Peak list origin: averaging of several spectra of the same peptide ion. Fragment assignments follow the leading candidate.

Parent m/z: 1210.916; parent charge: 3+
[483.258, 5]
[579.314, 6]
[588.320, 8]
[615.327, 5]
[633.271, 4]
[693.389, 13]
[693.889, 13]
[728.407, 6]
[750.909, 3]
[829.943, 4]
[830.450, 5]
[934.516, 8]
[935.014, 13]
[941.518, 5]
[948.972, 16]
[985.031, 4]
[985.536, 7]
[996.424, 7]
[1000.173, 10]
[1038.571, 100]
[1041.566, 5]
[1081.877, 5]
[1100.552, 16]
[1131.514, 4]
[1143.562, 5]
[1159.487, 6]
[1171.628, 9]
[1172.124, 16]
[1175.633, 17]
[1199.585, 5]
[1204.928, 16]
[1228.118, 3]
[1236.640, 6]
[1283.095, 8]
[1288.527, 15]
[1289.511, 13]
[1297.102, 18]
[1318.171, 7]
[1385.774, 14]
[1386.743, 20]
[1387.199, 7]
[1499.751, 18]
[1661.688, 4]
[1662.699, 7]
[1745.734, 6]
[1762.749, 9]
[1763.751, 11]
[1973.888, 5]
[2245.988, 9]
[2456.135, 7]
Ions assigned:
y6	615.327
y7	728.407
y9	941.518
y10	1038.571
y11	1175.633
y11²⁺	588.320
y13	1385.774
y13²⁺	693.389
y14²⁺	750.909
y16²⁺	829.943
y18²⁺	935.014
y19²⁺	985.536
y22²⁺	1172.124
y23²⁺	1236.640
y24²⁺	1318.171
y27²⁺	1499.751
y30³⁺	1100.552
y31³⁺	1143.562
b6	633.271
b9	996.424
b10	1159.487
b11	1288.527
b14	1661.688
b15	1762.749
b20	2245.988
b22	2456.135
b23²⁺	1297.102
y11-H2O²⁺	579.314
y23-NH3²⁺	1228.118
a10	1131.514
precursor-H2O³⁺	1204.928
y13²⁺ M+1	693.889
y16²⁺ M+1	830.450
b11 M+1	1289.511
b14 M+1	1662.699
b15 M+1	1763.751
Assignment: MAEGPFPEHYEPFETPLGTN[+0.9840]PLHPNVISNPAAR - strong, 90%
PTMs: deamidation on N20 | Explained intensity: 79% | Protein match: Formate dehydrogenase-O major subunit (fdoG, P32176) | Taxon: Escherichia coli

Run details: The analysed material came from Escherichia coli. Fragment ions were generated by HCD.